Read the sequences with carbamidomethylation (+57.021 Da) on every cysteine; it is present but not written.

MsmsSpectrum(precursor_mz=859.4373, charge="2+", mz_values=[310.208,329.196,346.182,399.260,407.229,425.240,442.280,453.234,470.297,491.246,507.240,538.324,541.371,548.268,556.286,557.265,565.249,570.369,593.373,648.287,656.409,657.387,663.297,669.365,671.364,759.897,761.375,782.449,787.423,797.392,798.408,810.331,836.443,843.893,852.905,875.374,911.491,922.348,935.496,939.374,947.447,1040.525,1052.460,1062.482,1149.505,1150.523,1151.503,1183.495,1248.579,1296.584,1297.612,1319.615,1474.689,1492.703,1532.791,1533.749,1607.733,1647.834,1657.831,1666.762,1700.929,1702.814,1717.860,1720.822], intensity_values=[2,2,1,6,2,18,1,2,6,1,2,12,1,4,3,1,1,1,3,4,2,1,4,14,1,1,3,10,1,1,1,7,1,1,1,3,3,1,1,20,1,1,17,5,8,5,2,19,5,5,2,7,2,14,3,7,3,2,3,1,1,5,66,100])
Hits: {"ALK(hib)AVSDWIDEQEK": 0.40}
Observed mass: 1716.860 Da
Matched peaks: 399.260 -> b3, 470.297 -> b4, 648.287 -> y5, 656.409 -> b6, 761.375 -> y6, 947.447 -> y7, 1062.482 -> y8, 1149.505 -> y9, 1248.579 -> y10, 1297.612 -> b11-NH3, 1319.615 -> y11, 1533.749 -> y12, 1717.860 -> precursor

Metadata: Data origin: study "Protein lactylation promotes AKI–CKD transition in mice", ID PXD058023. Biological source: Mus musculus. Sample conditions: material: kidney. The proteins underwent trypsin digestion. The mass spectrometer used for acquisition was timsTOF Pro. Note that fragments of known charge are reported as if singly charged.